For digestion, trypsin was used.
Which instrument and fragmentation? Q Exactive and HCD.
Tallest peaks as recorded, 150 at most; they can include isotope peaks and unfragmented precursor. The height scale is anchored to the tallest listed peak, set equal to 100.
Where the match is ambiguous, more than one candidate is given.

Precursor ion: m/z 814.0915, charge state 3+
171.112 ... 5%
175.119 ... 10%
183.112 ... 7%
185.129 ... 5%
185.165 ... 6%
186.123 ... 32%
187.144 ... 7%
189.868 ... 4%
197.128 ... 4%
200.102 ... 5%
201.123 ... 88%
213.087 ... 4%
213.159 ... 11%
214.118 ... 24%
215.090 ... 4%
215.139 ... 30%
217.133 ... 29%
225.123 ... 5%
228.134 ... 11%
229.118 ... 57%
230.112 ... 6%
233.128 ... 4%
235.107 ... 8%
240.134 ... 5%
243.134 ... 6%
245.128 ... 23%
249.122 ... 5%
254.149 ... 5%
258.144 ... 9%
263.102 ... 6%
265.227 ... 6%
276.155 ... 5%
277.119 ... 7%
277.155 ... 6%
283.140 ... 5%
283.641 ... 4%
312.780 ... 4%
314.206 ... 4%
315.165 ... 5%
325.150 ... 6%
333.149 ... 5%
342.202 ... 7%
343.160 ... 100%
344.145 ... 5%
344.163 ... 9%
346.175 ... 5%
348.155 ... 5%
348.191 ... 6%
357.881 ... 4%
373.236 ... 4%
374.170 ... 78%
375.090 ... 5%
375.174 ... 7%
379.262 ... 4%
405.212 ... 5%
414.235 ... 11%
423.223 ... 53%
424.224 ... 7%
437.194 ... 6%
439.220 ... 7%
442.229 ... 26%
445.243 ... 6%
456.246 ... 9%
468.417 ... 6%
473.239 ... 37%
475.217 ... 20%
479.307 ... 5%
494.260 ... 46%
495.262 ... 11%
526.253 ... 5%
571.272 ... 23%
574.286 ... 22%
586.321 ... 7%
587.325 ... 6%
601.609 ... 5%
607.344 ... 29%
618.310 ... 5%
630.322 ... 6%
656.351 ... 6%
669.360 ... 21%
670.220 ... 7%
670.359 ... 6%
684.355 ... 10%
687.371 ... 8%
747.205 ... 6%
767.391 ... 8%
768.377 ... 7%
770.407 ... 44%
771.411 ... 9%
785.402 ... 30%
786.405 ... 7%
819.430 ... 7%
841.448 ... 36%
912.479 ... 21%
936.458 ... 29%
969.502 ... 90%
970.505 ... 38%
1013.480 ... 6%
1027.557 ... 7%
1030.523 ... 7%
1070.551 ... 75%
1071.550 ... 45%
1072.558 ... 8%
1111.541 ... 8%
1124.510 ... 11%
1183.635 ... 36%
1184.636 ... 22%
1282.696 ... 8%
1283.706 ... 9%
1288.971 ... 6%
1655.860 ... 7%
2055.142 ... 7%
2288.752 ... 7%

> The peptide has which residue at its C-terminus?
Lysine (K)

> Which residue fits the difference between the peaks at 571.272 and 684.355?
The spacing comes out at 113.083. That corresponds to leucine or isoleucine (L/I), residue mass 113.084.

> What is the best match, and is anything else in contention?
DLNVELTPFEVLTGAAYLAFEK
Estimated confidence: almost certain, 99%

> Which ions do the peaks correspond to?
276.155 y2, 423.223 y3, 494.260 y4, 607.344 y5, 770.407 y6, 841.448 y7, 912.479 y8, 969.502 y9, 1070.551 y10, 1183.635 y11, 1282.696 y12, 1655.860 y15, 229.118 b2, 343.160 b3, 442.229 b4, 571.272 b5, 684.355 b6, 785.402 b7, 258.144 y2-H2O, 405.212 y3-H2O, 819.430 y15-H2O(2+), 325.150 b3-H2O, 767.391 b7-H2O, 768.377 b7-NH3, 201.123 a2, 315.165 a3, 414.235 a4, 185.129 internal LA, 185.165 internal VL-CO, 186.123 internal NV-CO, 187.144 internal LT-CO, 197.128 internal LT-H2O, 200.102 internal GAA, 213.159 internal VL, 214.118 internal NV, 215.139 internal LT, 217.133 internal PF-CO, 225.123 internal EL-H2O, 228.134 internal LN, 230.112 internal TGA, 235.107 internal AY, 243.134 internal EL, 245.128 internal PF, 249.122 internal FE-CO, 277.119 internal FE, 277.155 internal YL, 314.206 internal VLT, 342.202 internal VEL, 346.175 internal TPF, 348.155 internal AFE, 348.191 internal AYL, 374.170 internal PFE, 456.246 internal LNVE, 473.239 internal PFEV, 475.217 internal TPFE, 495.262 internal YLAF, 586.321 internal PFEVL, 687.371 internal PFEVLT, 344.163 b3 M+1, 375.174 internal PFE M+1, 424.224 y3 M+1, 771.411 y6 M+1, 786.405 b7 M+1, 970.505 y9 M+1, 1071.550 y10 M+1, 1072.558 y10 M+2, 1184.636 y11 M+1, 1283.706 y12 M+1